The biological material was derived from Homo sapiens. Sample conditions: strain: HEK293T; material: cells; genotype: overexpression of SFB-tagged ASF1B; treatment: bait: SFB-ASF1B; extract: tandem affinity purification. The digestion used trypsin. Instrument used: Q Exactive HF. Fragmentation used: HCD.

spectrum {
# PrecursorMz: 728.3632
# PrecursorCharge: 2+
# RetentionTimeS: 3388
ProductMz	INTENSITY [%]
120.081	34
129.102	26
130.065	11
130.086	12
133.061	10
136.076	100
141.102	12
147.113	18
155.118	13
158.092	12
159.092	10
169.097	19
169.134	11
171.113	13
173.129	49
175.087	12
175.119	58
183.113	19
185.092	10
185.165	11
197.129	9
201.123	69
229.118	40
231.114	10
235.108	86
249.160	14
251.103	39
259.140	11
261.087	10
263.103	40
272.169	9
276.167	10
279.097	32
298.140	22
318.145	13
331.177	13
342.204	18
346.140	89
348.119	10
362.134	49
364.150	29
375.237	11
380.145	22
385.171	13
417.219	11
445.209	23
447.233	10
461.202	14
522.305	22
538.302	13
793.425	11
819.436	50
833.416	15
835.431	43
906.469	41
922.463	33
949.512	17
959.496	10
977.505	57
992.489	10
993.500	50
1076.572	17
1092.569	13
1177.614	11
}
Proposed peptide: no peptide assigned